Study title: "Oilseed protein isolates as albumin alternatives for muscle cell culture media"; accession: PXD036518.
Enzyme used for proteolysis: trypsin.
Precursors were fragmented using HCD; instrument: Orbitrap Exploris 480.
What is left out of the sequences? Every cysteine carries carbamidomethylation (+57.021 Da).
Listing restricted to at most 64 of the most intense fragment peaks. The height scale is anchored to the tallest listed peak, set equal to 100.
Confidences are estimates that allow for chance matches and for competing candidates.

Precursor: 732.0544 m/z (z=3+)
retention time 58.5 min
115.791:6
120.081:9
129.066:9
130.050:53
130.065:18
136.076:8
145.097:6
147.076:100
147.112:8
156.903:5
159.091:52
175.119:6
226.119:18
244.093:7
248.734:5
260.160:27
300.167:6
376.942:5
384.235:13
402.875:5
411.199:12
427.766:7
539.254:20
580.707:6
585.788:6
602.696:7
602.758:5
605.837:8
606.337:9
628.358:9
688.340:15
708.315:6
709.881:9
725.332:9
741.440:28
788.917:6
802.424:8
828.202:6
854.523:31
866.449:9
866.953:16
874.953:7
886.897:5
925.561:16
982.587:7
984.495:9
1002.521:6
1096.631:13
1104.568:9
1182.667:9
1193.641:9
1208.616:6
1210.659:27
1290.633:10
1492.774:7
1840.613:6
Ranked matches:
1) NLRPFLLAGNNPQGQQWLQ (confidence 0.50)
2) NLRPFLIAGNNPQGQQWLQ (confidence 0.50)
Observed mass: 2193.141 Da
Marked peaks under the best match: {"147.076": "y1", "260.160": "y2", "984.495": "y8", "384.235": "b3", "628.358": "b5", "741.440": "b6", "854.523": "b7", "427.766": "b7^2", "925.561": "b8", "982.587": "b9", "1096.631": "b10", "1210.659": "b11", "605.837": "b11^2", "874.953": "b16^2", "129.066": "y1-H2O", "130.050": "y1-NH3", "1193.641": "b11-NH3", "709.881": "b13-NH3^2", "802.424": "b15-NH3^2", "866.449": "b16-NH3^2", "1182.667": "a11", "226.119": "PQ internal", "411.199": "PQGQ internal", "539.254": "PQGQQ internal", "725.332": "PQGQQW internal", "120.081": "imm(F)", "159.091": "imm(W)", "606.337": "b11^2 M+1", "866.953": "b16-NH3^2 M+1"}